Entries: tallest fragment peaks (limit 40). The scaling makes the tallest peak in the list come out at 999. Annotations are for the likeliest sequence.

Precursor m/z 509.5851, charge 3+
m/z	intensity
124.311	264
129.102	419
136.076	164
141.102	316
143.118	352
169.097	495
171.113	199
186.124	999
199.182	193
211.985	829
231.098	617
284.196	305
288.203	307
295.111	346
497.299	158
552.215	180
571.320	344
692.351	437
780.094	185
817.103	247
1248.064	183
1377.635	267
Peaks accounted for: 692.351 y(6), 295.111 b(2), 552.215 b(4), 129.102 y(1)-H2O
Match: M[+15.9949]FEQLGITDESLK
Reliability: 0.90
Mods: oxidation on M1
Elemental formula: C66H107N15O24S
Theoretical neutral mass: 1525.7334 Da
Precursor error: +0.0 ppm
Bond coverage: 3 of 12
Measured neutral mass: 1525.733 Da
Residues whose order the peaks leave open: M1-F2, E3-Q4, L5-I7, T8-K13

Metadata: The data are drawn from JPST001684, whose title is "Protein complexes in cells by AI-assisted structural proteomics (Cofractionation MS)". Material from Bacillus subtilis subsp. subtilis str. 168 was analysed. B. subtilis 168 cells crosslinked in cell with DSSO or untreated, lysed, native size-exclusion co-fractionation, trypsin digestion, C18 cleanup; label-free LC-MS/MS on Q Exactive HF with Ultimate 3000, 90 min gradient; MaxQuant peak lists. The sample: strain: 168. Proteins were proteolysed with trypsin.